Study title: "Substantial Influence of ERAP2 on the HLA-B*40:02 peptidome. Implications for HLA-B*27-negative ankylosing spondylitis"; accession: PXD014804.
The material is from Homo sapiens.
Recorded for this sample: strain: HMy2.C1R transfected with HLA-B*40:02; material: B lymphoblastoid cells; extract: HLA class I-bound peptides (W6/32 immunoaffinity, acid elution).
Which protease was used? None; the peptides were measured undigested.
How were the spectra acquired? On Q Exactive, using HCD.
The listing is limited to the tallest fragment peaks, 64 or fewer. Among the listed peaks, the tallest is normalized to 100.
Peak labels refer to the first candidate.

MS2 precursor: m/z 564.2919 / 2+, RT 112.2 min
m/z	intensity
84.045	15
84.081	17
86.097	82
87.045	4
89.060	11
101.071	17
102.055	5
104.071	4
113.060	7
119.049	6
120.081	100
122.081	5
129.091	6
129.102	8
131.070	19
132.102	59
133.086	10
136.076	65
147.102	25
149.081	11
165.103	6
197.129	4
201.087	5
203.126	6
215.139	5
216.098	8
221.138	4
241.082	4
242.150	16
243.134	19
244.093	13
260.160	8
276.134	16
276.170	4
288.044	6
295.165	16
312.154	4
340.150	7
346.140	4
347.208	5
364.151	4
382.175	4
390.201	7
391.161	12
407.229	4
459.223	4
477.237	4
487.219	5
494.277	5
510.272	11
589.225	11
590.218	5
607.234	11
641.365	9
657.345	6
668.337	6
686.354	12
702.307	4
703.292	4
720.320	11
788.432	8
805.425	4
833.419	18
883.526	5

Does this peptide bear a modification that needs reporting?
Yes, the peptide carries cyclisation to pyroglutamate on the N-terminus.

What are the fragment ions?
120.081 [immonium F], 86.097 [immonium L/I], 136.076 [immonium Y], 132.102 [y1], 833.419 [b7], 84.081 [immonium K-NH3], 101.071 [immonium Q], 295.165 [y2], 84.045 [a1], 686.354 [b6], 510.272 [internal KAFY], 641.365 [y5], 788.432 [y6], 340.150 [b3], 668.337 [b6-H2O], 487.219 [b4], 494.277 [internal FKAF], 102.055 [immonium E], 347.208 [internal FKA], 805.425 [a7], 312.154 [a3], 276.170 [internal FK], 459.223 [a4], 382.175 [internal AFY], 241.082 [b2]

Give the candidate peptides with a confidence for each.
1) [-17.0265]-QEVFKAFYL | 99%

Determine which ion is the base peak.
The ion immonium F gives the peak at m/z 120.081; it corresponds to the immonium ion of phenylalanine.

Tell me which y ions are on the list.
y1, y2, y5 and y6.

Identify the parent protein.
Cullin-4A (CUL4A, Q13619), residues 551 to 559.